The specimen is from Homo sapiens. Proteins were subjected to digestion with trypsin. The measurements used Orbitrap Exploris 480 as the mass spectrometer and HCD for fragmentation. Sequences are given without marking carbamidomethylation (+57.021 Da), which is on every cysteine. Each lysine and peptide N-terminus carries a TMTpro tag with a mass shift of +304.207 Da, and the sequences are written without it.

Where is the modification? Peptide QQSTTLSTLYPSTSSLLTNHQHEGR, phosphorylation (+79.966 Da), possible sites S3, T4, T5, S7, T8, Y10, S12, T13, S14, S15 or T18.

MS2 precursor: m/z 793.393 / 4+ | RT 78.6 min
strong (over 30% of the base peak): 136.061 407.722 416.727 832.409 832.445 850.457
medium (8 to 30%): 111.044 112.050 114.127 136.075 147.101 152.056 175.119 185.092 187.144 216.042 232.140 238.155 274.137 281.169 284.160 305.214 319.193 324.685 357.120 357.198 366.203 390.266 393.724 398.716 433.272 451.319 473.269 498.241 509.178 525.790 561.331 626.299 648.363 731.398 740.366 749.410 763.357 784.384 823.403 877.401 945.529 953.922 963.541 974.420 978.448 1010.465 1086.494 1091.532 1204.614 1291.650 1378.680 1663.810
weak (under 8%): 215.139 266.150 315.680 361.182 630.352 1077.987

The site that agrees with y16^2+ at 953.922 and y17^2+ at 1010.465 is Y10 and not T8. y15^2+ at 832.409 and y15 at 1663.810 can be explained by Y10 but not by S12. Y10 accounts for y16^2+ at 953.922 and y17^2+ at 1010.465, which S7 cannot do. The peptide is QQSTTLSTLY[Phospho]PSTSSLLTNHQHEGR, with the modification on Y10.

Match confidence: good
Annotation: immonium Y at 136.075; y1 at 175.119; int. PS at 185.092; int. TL-CO at 187.144; int. TL at 215.139; immonium Y(ph) at 216.042; y2 at 232.140; tag ion at 305.214; int. LY[Phospho] at 357.120; y3 at 361.182; b1 at 433.272; y4 at 498.241; b2 at 561.331; y5 at 626.299; b3-H2O at 630.352; b3 at 648.363; b4-H2O at 731.398; y13^2+ at 740.366; b4 at 749.410; y6 at 763.357; y15-H2O^2+ at 823.403; y15^2+ at 832.409; b5-H2O at 832.445; b5 at 850.457; y7 at 877.401; b6-H2O at 945.529; y16^2+ at 953.922; b6 at 963.541; y8 at 978.448; y17^2+ at 1010.465; y9 at 1091.532; y10 at 1204.614; y11 at 1291.650; y12 at 1378.680; y15 at 1663.810